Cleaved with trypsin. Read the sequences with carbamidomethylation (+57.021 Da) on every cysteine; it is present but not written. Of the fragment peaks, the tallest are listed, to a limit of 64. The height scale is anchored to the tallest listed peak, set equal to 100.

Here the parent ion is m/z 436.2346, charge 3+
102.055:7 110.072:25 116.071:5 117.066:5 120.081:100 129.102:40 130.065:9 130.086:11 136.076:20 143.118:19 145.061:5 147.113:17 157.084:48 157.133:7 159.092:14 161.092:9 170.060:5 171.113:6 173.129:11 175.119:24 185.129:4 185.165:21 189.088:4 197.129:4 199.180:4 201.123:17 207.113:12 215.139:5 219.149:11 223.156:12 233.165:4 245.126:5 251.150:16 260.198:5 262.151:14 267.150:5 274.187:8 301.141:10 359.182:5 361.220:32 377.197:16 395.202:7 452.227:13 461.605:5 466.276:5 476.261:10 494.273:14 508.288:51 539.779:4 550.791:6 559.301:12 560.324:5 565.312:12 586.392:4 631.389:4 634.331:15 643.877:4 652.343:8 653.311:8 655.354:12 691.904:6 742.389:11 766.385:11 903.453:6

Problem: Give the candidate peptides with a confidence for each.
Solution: {"HIGSVASFFVSR": "very strong, 99%"}

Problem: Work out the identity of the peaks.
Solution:
175.119 → y1
262.151 → y2
361.220 → y3
508.288 → y4
655.354 → y5
742.389 → y6
251.150 → b2
395.202 → b4
494.273 → b5
565.312 → b6
652.343 → b7
245.126 → y2-NH3
377.197 → b4-H2O
476.261 → b5-H2O
634.331 → b7-H2O
223.156 → a2
466.276 → a5
117.066 → internal-GS-CO
143.118 → internal-IG-CO
145.061 → internal-GS
171.113 → internal-IG
110.072 → Imm-H
120.081 → Imm-F

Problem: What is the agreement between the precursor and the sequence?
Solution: Calculated m/z: 436.2349; error: -0.8 ppm.